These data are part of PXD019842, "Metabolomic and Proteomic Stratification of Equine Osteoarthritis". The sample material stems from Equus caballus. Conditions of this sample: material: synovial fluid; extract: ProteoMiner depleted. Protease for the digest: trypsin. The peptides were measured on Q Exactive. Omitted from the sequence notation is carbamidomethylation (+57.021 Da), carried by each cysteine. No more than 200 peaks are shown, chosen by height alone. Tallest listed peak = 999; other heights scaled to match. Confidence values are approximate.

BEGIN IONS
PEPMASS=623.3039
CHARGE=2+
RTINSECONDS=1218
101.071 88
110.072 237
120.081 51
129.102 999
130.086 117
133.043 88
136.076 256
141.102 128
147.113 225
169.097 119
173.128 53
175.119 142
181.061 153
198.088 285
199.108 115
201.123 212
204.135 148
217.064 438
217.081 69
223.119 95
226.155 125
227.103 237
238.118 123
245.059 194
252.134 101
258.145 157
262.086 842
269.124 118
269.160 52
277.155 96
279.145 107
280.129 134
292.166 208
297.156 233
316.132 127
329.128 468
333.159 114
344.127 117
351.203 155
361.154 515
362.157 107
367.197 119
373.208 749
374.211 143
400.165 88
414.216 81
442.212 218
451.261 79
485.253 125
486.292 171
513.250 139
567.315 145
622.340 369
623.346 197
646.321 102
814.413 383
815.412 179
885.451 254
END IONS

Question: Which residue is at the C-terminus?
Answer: Lysine, i.e. K.

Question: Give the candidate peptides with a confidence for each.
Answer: M(ox)NVAPACLPEK, confident

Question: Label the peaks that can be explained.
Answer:
147.113 → y1
373.208 → y3
486.292 → y4
646.321 → y5
814.413 → y7
885.451 → y8
262.086 → b2
361.154 → b3
129.102 → y1-H2O
130.086 → y1-NH3
258.145 → y2-H2O
198.088 → b2-CH4SO
245.059 → b2-NH3
297.156 → b3-CH4SO
344.127 → b3-NH3
333.159 → a3
329.128 → int. PAC
400.165 → int. APAC
442.212 → int. PACL
133.043 → imm. C(cam)
362.157 → b3 iso1
374.211 → y3 iso1
815.412 → y7 iso1

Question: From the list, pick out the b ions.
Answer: b2 and b3.

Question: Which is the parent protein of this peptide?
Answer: Coagulation factor X (F10, F6TDH5), residues 337 to 347.

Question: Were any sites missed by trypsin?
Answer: No site was missed.

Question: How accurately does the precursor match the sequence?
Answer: Since the calculated m/z is 623.3019, the error works out to +3.1 ppm.